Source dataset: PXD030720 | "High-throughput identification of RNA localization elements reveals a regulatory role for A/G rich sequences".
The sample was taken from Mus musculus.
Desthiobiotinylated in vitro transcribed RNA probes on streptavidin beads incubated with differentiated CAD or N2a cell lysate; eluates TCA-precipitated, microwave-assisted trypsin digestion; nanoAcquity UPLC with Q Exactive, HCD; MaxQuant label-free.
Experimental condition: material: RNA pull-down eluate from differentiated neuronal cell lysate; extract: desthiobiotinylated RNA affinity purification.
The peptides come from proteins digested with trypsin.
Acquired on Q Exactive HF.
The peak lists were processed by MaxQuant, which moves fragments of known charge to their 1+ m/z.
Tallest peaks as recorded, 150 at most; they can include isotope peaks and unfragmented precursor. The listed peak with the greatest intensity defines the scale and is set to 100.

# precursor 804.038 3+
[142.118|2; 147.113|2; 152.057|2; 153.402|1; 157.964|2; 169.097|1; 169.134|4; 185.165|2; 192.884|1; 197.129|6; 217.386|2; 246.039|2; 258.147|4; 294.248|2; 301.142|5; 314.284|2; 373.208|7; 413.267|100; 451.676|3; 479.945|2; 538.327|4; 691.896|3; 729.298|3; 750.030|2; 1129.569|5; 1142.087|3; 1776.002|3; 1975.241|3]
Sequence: no peptide assigned
Precursor neutral mass: 2409.092 Da